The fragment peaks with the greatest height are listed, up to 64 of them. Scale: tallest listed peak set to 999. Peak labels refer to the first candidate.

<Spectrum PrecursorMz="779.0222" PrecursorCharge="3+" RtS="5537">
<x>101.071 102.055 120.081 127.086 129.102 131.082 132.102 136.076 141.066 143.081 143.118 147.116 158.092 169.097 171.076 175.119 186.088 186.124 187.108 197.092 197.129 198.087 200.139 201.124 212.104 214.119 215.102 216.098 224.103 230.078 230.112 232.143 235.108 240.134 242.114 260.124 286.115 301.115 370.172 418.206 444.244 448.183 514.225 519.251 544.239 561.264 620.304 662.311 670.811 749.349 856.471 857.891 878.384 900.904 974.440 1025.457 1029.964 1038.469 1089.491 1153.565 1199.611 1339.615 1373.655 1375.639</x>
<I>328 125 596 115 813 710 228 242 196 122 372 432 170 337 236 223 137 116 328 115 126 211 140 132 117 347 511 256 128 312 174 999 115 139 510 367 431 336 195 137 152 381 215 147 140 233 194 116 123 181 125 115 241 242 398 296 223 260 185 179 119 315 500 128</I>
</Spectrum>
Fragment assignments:
- y1, 175.119
- y2, 232.143
- y4, 418.206
- y5, 519.251
- y6, 620.304
- y7, 749.349
- y8, 878.384
- y9, 1025.457
- y10, 1153.565
- y12, 1339.615
- y16++, 900.904
- y17++, 974.440
- y18++, 1038.469
- b2, 260.124
- y1-NH3, 158.092
- y18-NH3++, 1029.964
- b2-H2O, 242.114
- b3-H2O, 370.172
- a1, 131.082
- imm Q, 101.071
- imm E, 102.055
- imm F, 120.081
Candidates, best first: {"[Carbamidomethyl]-TTQFSC[Carbamidomethyl]TLGEKFEETTADGR": "70%"}
Measured neutral mass: 2334.045 Da

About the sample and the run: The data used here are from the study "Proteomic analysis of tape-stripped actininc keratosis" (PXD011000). Species sampled: Homo sapiens. Protease for the digest: trypsin. Instrument: Q Exactive (fragmentation by HCD).